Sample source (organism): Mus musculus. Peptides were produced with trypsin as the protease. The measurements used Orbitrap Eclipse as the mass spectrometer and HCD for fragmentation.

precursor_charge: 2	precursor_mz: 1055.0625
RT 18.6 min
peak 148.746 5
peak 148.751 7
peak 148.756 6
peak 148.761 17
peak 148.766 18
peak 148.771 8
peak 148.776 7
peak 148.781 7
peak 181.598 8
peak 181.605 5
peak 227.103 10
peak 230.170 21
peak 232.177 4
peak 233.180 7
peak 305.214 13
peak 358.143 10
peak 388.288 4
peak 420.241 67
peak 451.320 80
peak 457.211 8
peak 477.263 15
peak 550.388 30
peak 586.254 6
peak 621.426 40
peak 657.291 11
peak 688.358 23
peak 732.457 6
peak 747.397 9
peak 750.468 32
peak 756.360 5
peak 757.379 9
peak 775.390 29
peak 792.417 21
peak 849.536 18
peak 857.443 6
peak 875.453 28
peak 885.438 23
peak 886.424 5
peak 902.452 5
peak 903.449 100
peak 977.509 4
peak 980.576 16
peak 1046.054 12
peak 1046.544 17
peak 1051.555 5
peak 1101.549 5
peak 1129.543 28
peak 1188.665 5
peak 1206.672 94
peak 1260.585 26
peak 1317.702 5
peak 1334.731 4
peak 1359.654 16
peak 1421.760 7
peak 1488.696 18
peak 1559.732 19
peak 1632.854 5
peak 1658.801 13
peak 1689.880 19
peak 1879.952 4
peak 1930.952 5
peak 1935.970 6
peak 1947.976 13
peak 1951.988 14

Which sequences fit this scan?
(+304.21)-DGPNSQPEMVEAVK(+304.21) (prob. 99%)

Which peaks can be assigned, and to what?
227.103 [internal-PE], 305.214 [whole tag], 358.143 [internal-PEM], 420.241 [b1], 451.320 [y1], 457.211 [internal-PEMV], 477.263 [b2], 550.388 [y2], 586.254 [internal-PEMVE], 621.426 [y3], 657.291 [internal-PEMVEA], 688.358 [b4], 732.457 [y4-H2O], 747.397 [a5], 750.468 [y4], 757.379 [b5-H2O], 775.390 [b5], 849.536 [y5], 875.453 [a6], 885.438 [b6-H2O], 886.424 [b6-NH3], 903.449 [b6], 980.576 [y6], 1046.054 [p-H2O^2], 1046.544 [p-NH3^2], 1101.549 [a8], 1129.543 [b8], 1188.665 [y8-H2O], 1206.672 [y8], 1260.585 [b9], 1317.702 [y9-NH3], 1334.731 [y9], 1359.654 [b10], 1421.760 [y10], 1488.696 [b11], 1559.732 [b12], 1632.854 [y12], 1658.801 [b13], 1689.880 [y13]

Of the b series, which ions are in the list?
b1, b2, b4, b5, b6, b8, b9, b10, b11, b12 and b13.

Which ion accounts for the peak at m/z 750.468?
That's y4 at m/z 750.468, in other words the last 4 residues (EAVK), charge 1+.

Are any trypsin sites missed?
Zero.